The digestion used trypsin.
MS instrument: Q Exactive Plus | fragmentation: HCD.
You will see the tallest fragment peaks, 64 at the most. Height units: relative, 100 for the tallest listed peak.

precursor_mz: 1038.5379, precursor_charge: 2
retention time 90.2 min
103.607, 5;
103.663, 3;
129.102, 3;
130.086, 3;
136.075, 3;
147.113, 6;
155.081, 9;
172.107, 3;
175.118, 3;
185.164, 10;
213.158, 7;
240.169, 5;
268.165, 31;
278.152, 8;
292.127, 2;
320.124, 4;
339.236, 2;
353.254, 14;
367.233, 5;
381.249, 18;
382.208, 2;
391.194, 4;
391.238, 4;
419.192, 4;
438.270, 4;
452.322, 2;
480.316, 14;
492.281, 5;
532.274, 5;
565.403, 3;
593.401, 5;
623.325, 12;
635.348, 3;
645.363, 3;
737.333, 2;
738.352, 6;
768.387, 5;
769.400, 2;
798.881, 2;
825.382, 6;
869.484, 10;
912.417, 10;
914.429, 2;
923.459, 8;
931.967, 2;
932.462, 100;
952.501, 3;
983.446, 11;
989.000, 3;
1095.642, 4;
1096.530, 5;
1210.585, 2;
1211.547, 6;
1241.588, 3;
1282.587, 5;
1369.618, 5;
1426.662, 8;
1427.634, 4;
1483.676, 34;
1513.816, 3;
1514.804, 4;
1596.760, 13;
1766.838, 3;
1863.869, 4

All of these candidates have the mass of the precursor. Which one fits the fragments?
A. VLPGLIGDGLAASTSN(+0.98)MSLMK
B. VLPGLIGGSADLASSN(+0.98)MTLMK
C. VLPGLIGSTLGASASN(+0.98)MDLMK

Candidate B. Matched fragment ions of the b and y series: 15 for A, 24 for B and 14 for C.

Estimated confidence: 99%
Fragment annotation: 147.113 y1; 278.152 y2; 391.238 y3; 492.281 y4; 623.325 y5; 738.352 y6; 825.382 y7; 912.417 y8; 983.446 y9; 1096.530 y10; 1211.547 y11; 1282.587 y12; 1369.618 y13; 1426.662 y14; 1483.676 y15; 1596.760 y16; 798.881 y16^2; 1766.838 y18; 932.462 y19^2; 989.000 y20^2; 213.158 b2; 367.233 b4; 480.316 b5; 593.401 b6; 129.102 y1-18; 130.086 y1-17; 923.459 y19-18^2; 185.164 a2; 339.236 a4; 452.322 a5; 565.403 a6; 155.081 internal-PG; 268.165 internal-LPG; 381.249 internal-LPGL; 438.270 internal-PGLIG